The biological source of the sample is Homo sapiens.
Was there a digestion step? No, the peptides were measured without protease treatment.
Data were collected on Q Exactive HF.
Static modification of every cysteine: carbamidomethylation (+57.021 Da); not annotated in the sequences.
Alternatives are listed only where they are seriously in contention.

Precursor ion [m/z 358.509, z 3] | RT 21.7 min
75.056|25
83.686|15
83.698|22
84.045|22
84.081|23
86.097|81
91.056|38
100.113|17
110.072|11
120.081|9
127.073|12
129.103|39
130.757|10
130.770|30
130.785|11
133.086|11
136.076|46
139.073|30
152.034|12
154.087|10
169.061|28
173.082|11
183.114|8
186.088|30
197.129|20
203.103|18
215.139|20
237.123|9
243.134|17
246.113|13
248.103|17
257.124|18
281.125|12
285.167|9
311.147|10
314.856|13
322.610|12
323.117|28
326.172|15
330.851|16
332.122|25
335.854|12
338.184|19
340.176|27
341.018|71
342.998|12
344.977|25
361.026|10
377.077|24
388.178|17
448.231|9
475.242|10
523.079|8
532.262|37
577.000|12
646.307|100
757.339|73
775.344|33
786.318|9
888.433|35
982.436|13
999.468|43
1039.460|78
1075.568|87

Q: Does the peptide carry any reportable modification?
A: Nope.

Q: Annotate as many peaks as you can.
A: 338.18 [y2 +RY]; 475.24 [y3 +H]; 532.26 [y4 +G]; 646.31 [y5 +N]; 775.34 [y6 +E]; 388.18 [y6^2]; 888.43 [y7 +I]; 186.09 [b2 +GQ]; 757.34 [y6-18]; 999.47 [y8-17]; 169.06 [b2-17]; 84.05 [imm(E-18)]; 86.10 [imm(L/I)]; 110.07 [imm(H)]; 136.08 [imm(Y)]

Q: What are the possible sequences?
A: GQIENGHRY
Est. probability: 99%

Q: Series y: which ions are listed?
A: y2, y3, y4, y5, y6 and y7.

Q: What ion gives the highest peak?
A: mz=646.307; ion=y5; description=the last 5 residues (NGHRY), charge 1+

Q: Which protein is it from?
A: Tetratricopeptide repeat protein 17 (TTC17, Q96AE7), residues 863 to 871.

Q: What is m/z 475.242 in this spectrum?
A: m/z 475.242 is assigned as y3, that is, the last 3 residues (HRY), charge 1+.